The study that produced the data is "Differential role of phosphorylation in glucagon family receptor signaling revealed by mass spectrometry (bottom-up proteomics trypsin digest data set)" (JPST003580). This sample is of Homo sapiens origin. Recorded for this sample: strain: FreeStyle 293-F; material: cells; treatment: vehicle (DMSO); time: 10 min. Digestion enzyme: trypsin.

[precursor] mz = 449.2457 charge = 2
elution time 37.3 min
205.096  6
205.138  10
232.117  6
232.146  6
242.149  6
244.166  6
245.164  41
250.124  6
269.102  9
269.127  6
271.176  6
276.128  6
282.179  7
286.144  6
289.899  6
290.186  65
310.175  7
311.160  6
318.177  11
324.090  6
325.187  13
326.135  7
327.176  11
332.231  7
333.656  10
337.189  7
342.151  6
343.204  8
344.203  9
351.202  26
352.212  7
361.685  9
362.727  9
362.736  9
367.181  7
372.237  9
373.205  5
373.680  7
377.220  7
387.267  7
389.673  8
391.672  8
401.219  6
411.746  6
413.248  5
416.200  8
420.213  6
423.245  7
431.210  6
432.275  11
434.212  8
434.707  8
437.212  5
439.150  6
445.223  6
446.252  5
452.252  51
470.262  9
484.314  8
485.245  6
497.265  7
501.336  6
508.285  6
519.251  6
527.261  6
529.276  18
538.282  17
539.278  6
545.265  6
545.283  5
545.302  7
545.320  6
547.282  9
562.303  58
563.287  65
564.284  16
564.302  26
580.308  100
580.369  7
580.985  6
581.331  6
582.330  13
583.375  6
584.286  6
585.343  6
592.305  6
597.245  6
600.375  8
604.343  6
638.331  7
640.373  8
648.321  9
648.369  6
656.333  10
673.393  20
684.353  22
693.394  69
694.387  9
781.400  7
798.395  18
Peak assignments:
351.202	y3 +FGK
452.252	y4 +T
580.308	y5 +Q
693.394	y6 +I
205.096	b1 +[Carbamidomethyl]-F
318.177	b2 +I
547.282	b4 +QT
562.303	y5-H2O
563.287	y5-NH3
529.276	b4-H2O
290.186	a2
Proposed peptide: [Carbamidomethyl]-FIQTFGK [0.75] or none of these [0.25]